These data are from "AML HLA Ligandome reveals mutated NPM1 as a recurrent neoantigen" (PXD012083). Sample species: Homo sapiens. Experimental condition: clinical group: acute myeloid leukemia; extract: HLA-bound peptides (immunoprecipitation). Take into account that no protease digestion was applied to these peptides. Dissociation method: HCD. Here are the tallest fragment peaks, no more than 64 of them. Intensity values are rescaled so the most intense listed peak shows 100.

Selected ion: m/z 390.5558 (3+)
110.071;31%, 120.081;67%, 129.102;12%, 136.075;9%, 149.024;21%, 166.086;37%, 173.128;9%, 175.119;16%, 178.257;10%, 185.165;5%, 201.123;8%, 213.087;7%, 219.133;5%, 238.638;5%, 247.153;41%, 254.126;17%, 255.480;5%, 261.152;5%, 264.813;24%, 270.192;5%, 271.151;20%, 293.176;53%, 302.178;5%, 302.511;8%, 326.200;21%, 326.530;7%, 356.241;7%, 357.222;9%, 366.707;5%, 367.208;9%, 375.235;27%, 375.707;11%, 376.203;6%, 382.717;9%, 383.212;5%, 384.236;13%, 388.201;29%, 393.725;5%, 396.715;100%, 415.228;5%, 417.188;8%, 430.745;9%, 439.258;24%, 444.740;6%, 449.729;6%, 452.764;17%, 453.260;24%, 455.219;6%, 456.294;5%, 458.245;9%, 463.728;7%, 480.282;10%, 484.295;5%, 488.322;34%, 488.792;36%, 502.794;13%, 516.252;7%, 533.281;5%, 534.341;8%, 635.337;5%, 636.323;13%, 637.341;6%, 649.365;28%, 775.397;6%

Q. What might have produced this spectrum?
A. NRLHDRIVF
Match probability: 99%
Close rivals: n/a

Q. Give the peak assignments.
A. Imm-H at 110.071, Imm-F at 120.081, y1 at 166.086, b2-NH3 at 254.126, b4++ at 261.152, int(RL) at 270.192, b2 at 271.151, a3 at 356.241, b3-NH3 at 367.208, b3 at 384.236, b6-NH3++ at 388.201, b6++ at 396.715, b7-NH3++ at 444.740, b7++ at 453.260, b8++ at 502.794, y4 at 534.341, b5 at 636.323, y5 at 649.365, b6-NH3 at 775.397

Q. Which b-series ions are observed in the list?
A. b2, b3, b4, b5, b6, b7 and b8.

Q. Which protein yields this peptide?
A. Pyridoxine-5'-phosphate oxidase (PNPO, Q9NVS9), residues 224 to 232.

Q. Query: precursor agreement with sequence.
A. theoretical_mz=390.5561; error=-0.8 ppm.

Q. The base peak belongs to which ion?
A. The m/z 396.715 peak is b6++, meaning the first 6 residues (NRLHDR), charge 2+.